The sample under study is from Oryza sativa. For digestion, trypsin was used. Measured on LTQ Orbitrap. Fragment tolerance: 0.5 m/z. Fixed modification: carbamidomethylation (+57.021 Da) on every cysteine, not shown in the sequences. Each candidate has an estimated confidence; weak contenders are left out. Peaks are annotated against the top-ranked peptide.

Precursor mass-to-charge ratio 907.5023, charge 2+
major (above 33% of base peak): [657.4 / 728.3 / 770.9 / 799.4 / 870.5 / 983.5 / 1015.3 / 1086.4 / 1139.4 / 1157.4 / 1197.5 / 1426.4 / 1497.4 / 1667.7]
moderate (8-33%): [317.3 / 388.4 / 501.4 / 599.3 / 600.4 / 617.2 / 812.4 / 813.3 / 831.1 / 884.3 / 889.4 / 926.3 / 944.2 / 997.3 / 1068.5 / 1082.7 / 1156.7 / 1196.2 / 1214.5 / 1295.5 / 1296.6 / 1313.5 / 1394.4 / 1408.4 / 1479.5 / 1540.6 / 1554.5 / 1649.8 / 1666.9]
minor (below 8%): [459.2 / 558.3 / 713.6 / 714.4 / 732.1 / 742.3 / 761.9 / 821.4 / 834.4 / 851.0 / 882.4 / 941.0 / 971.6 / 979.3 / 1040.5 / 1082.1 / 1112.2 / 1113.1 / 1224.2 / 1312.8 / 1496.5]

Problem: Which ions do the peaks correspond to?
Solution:
  317.3 y3
  388.4 y4
  501.4 y5
  600.4 y6
  657.4 y7
  728.3 y8
  799.4 y9
  870.5 y10
  983.5 y11
  1082.7 y12
  1197.5 y13
  1296.6 y14
  1540.6 y16
  770.9 y16²⁺
  821.4 y17²⁺
  617.2 b6
  732.1 b7
  831.1 b8
  944.2 b9
  1015.3 b10
  1086.4 b11
  1157.4 b12
  1214.5 b13
  1313.5 b14
  1426.4 b15
  1497.4 b16
  1554.5 b17
  1667.7 b18
  761.9 y16-H2O²⁺
  812.4 y17-H2O²⁺
  813.3 b8-H2O
  926.3 b9-H2O
  997.3 b10-H2O
  1068.5 b11-H2O
  1139.4 b12-H2O
  1295.5 b14-H2O
  1479.5 b16-H2O
  1649.8 b18-H2O
  599.3 y13²⁺ or b6-H2O

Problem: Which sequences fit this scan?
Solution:
* DGTPFVDVLAAAGVLAGIK (0.99)

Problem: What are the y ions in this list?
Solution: y3, y4, y5, y6, y7, y8, y9, y10, y11, y12, y13, y14, y16 and y17.

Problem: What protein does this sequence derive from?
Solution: Fructose-bisphosphate aldolase (Os08g0120600, A3BP52), residues 85 to 103.